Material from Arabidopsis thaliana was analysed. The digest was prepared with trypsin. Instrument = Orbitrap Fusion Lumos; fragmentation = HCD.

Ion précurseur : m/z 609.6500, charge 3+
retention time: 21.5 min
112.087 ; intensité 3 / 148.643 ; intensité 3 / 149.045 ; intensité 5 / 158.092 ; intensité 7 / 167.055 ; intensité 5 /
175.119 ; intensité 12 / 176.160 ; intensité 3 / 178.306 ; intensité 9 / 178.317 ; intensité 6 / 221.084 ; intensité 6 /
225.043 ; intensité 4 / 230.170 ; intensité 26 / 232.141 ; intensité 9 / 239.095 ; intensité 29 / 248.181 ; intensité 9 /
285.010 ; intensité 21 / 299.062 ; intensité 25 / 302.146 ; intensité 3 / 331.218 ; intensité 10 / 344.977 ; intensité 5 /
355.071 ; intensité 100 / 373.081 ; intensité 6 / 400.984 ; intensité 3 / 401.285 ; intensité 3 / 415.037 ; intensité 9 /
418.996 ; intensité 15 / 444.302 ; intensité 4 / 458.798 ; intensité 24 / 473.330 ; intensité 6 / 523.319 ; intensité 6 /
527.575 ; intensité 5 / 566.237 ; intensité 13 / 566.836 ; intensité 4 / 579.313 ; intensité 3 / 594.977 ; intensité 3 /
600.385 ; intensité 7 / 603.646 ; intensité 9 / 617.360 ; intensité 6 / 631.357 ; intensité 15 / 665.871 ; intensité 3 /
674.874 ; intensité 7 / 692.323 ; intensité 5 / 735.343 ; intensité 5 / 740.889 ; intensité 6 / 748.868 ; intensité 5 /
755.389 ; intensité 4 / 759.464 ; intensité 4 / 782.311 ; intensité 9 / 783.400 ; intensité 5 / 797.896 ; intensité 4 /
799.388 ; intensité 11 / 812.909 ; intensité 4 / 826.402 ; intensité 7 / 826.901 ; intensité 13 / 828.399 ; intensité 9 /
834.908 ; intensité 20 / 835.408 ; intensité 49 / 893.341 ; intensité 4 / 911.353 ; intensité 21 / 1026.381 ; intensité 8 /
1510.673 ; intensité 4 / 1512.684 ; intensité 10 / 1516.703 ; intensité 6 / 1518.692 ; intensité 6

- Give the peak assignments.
  R-NH3 immonium (112.09) | y1-NH3+ (158.09) | y1+ (175.12) | cleaved tag (230.17) | y3-NH3+ (302.15) | b1+ (331.22) | b3++ (401.29) | b2+ (444.30) | b4++ (458.80) | b5++ (523.32) | y5+ (566.24) | b6++ (566.84) | prec-H2O+++ (603.65) | b7++ (631.36) | b8-H2O++ (665.87) | b8++ (674.87) | y10++ (692.32) | y11++ (748.87) | y7+ (782.31) | b10++ (783.40) | y8-H2O+ (893.34) | y8+ (911.35) | y9+ (1026.38)

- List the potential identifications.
  [TMT6plex]-TIK[TMT6plex]DESESC[Carbamidomethyl]GSR [very high, 99%]

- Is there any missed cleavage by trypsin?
  No cut occurred after K3, so the count is 1.

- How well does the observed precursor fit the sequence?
  The calculated m/z comes out at 609.6488, for an error of +2.0 ppm.

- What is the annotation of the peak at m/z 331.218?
  What appears at m/z 331.218 is b1+, namely the first residue (T), charge 1+.

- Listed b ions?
  b1, b2, b3, b4, b5, b6, b7, b8 and b10.